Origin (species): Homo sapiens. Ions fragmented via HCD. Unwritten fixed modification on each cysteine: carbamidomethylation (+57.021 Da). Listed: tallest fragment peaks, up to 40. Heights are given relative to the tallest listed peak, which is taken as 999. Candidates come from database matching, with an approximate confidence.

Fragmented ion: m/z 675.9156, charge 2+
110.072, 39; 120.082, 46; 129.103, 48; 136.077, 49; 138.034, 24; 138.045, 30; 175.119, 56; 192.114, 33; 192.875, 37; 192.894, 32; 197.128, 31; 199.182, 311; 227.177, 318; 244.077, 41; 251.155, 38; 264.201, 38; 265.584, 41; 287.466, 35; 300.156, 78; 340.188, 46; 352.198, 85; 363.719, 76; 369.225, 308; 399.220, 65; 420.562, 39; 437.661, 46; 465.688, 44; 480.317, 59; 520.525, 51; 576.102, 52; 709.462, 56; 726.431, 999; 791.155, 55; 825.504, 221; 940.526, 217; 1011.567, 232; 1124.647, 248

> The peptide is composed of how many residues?
It contains 12 residues.

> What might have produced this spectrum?
LLLADVPFLPPR - 99%

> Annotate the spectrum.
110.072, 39 unknown; 120.082, 46 imm F; 129.103, 48 unknown; 136.077, 49 unknown; 138.034, 24 unknown; 138.045, 30 unknown; 175.119, 56 y1; 192.114, 33 unknown; 192.875, 37 unknown; 192.894, 32 unknown; 197.128, 31 int(VP); 199.182, 311 a2; 227.177, 318 b2; 244.077, 41 unknown; 251.155, 38 unknown; 264.201, 38 unknown; 265.584, 41 unknown; 287.466, 35 unknown; 300.156, 78 int(LAD); 340.188, 46 unknown; 352.198, 85 y3-17; 363.719, 76 y6^2; 369.225, 308 y3; 399.220, 65 unknown; 420.562, 39 unknown; 437.661, 46 unknown; 465.688, 44 unknown; 480.317, 59 unknown; 520.525, 51 unknown; 576.102, 52 unknown; 709.462, 56 unknown; 726.431, 999 y6; 791.155, 55 unknown; 825.504, 221 y7; 940.526, 217 y8; 1011.567, 232 y9; 1124.647, 248 y10